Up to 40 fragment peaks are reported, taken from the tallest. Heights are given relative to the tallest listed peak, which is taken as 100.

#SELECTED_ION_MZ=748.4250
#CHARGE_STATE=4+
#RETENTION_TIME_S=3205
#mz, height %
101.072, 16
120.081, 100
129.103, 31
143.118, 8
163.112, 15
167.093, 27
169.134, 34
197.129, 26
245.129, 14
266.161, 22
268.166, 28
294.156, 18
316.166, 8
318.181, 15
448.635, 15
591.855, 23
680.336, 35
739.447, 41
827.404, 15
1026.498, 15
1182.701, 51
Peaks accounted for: 120.081 imm(F), 1182.701 y11, 739.447 y7, 680.336 b6, 169.134 int(PV-CO), 268.166 int(PVA), 167.093 a1, 197.129 int(PV), 591.855 y11++, 266.161 a2, 294.156 b2, 101.072 imm(Q), 827.404 b7, 318.181 int(AVF), 1026.498 b9, 245.129 int(PF), 316.166 int(PFA)
First choice: (cam)-HVSLEGFAQPVAVFLGVPFAKPPLGSLR (very weak); H(cam)VSLEGFAQPVAVFLGVPFAKPPLGSLR (very weak)
These differ only in where the modification sits.

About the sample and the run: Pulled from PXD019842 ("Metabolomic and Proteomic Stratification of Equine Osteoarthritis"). Sample from Equus caballus. The sample: material: synovial fluid; extract: native (no depletion). Enzymatic digestion was performed using trypsin. Data were collected on Q Exactive.